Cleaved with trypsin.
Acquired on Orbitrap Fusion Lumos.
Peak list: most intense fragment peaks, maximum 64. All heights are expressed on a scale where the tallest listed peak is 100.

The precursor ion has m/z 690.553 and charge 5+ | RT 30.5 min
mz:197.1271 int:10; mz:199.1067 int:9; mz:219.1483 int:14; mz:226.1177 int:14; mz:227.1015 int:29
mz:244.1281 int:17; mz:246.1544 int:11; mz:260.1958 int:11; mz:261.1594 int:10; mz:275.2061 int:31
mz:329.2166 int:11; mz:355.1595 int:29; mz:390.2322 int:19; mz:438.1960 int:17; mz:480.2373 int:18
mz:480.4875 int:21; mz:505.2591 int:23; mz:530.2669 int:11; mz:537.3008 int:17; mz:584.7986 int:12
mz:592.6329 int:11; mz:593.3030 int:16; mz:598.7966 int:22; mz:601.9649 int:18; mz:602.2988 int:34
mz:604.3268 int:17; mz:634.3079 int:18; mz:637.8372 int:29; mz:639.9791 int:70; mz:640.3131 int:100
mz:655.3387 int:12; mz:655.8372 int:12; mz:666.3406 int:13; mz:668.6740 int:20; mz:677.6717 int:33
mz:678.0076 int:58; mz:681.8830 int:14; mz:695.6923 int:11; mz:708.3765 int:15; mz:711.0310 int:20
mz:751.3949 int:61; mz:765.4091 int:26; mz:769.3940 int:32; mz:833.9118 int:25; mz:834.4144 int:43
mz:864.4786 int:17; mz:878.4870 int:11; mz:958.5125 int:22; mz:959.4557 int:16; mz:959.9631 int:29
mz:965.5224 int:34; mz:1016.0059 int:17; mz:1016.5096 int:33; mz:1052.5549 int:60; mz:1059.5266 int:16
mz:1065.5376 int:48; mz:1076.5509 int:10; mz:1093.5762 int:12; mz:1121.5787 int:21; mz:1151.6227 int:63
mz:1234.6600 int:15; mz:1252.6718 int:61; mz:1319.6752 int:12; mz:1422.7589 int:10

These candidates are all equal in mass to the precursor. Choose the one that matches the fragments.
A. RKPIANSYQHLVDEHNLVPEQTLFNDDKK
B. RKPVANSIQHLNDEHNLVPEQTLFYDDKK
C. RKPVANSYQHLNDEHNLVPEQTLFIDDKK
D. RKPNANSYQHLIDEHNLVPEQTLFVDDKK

D fits best.

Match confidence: very strong, 99%
Fragment annotation:
244.13,y4-H2O^2
275.21,y2
355.16,int(PEQ)
390.23,y3
505.26,y4
530.27,b9^2
598.80,b10^2
601.96,b15^3
602.30,b15^3 M+1
604.33,y5
639.98,b16^3
640.31,b16^3 M+1
655.34,b11^2
655.84,b11^2 M+1
677.67,b17^3
678.01,b17^3 M+1
751.39,y6
769.39,b13^2
833.91,b14^2
834.41,b14^2 M+1
864.48,y7
959.46,b16^2
959.96,b16^2 M+1
965.52,y8
1016.01,b17^2
1016.51,b17^2 M+1
1059.53,b9
1065.54,b18^2
1076.55,y9-NH3
1093.58,y9
1319.68,y11
1422.76,b12